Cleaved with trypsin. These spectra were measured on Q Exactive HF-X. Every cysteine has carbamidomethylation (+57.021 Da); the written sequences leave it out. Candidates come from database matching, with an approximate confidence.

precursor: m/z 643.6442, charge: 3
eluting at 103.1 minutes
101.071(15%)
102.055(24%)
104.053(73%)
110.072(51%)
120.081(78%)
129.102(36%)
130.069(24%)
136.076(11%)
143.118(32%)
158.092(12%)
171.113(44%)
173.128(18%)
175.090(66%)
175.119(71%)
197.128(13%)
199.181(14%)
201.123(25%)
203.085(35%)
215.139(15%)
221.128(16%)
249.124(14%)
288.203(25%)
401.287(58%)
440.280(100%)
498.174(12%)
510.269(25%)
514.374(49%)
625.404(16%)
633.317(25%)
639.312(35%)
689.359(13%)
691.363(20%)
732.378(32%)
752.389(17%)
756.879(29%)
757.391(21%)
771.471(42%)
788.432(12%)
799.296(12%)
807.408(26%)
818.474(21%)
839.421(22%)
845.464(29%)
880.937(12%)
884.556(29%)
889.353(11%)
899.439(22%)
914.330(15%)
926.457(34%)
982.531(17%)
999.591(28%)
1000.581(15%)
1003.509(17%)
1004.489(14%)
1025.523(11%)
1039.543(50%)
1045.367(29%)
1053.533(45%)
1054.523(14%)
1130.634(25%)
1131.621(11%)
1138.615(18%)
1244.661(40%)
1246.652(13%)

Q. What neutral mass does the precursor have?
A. 1927.911 Da = 3 × (m/z − 1.00728).

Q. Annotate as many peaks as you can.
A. 175.119 y1, 288.203 y2, 401.287 y3, 514.374 y4, 771.471 y6, 884.556 y7, 999.591 y8, 1130.634 y9, 1244.661 y10, 691.363 y11(2+), 899.439 y15(2+), 203.085 b2, 799.296 b7, 1045.367 b9, 158.092 y1-17, 625.404 y5-17, 175.090 a2, 498.174 internal-HNMD, 101.071 Imm-Q, 102.055 Imm-E, 104.053 Imm-M, 110.072 Imm-H

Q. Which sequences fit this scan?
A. {"MAESEHNMDLEQILIR": "99%"}

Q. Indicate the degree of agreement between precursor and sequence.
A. The calculated m/z is 643.6450, so the error is -1.2 ppm.

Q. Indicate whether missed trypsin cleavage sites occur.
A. No missed cleavages.